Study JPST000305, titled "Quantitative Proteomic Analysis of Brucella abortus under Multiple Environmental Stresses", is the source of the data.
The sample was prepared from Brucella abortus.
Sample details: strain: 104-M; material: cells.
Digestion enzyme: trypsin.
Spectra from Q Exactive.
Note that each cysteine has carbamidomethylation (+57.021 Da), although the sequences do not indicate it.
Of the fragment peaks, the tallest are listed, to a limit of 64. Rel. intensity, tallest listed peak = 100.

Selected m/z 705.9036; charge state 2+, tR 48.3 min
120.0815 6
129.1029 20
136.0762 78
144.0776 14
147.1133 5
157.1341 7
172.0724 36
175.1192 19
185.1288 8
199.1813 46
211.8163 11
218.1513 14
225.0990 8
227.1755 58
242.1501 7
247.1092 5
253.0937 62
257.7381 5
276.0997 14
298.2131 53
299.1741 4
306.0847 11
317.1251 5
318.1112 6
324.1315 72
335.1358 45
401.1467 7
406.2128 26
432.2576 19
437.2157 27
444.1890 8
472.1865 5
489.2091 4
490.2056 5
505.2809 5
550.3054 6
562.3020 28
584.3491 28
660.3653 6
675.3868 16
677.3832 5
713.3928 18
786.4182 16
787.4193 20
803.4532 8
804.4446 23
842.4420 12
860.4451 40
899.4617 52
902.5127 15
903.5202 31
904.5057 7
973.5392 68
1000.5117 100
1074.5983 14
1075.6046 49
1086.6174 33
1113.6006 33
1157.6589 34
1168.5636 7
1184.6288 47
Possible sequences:
#1 ILAITGEEPNVVR	very high
PTMs: none
Chemical formula: C62H107N17O20
Calculated mass: 1409.7878 Da
Mass error: +3.4 ppm
Share of listed intensity explained: 32%
Cleavages seen: 8 of 12
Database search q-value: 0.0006
Measured neutral mass: 1409.793 Da
Order not fixed by the main ion series: P9-V12
Peak assignments: 1000.5117 [y9]; 227.1755 [b2]; 298.2131 [b3]; 899.4617 [y8]; 1184.6288 [y11]; 199.1813 [a2]; 1113.6006 [y10]; 584.3491 [y5]; 175.1192 [y1]; 713.3928 [y6]; 842.4420 [y7]